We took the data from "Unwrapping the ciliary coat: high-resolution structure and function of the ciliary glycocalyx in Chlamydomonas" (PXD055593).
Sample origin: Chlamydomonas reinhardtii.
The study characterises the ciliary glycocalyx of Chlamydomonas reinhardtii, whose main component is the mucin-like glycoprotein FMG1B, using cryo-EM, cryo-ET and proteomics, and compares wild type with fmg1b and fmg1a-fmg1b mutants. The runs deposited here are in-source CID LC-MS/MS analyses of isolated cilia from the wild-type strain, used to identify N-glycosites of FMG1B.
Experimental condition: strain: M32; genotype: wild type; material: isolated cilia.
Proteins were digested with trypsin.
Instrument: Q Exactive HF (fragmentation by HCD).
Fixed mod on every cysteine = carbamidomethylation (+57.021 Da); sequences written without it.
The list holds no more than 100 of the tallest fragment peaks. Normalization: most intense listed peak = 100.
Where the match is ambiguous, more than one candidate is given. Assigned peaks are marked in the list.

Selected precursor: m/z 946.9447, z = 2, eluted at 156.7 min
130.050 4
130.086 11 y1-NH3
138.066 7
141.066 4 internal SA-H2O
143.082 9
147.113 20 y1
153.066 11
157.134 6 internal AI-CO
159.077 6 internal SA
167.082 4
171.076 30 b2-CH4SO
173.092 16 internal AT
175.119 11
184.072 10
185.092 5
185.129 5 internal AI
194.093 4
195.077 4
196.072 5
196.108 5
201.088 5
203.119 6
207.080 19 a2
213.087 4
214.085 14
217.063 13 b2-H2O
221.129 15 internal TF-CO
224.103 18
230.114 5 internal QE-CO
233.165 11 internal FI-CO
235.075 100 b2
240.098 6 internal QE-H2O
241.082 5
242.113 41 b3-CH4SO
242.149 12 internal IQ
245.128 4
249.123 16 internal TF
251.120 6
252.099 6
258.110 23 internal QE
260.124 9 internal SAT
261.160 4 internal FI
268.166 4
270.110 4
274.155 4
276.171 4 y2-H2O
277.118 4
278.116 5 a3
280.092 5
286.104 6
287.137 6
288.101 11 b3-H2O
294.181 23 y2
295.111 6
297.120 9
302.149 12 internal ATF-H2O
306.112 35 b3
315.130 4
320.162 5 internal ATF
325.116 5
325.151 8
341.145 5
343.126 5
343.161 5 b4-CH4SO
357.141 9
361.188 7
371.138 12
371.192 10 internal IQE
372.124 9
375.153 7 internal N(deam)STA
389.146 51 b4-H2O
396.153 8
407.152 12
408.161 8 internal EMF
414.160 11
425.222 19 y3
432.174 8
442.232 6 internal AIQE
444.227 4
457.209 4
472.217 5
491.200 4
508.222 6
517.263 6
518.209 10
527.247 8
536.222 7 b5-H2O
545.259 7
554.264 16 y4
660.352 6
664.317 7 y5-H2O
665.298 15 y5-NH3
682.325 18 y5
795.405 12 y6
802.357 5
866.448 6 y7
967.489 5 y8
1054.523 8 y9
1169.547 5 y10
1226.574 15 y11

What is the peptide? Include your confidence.
M(ox)SATFIGN(deam)STAIQEMFK
Estimated probability: 99%

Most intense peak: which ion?
The ion at m/z 235.075 is b2, corresponding to the first 2 residues (MS), charge 1+.

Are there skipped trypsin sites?
No missed cleavages.

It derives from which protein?
Tubulin beta-1/beta-2 chain (TUBB1, P04690), residues 363 to 379.

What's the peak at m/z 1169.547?
The ion at m/z 1169.547 is y10, corresponding to the last 10 residues (NSTAIQEMFK), charge 1+.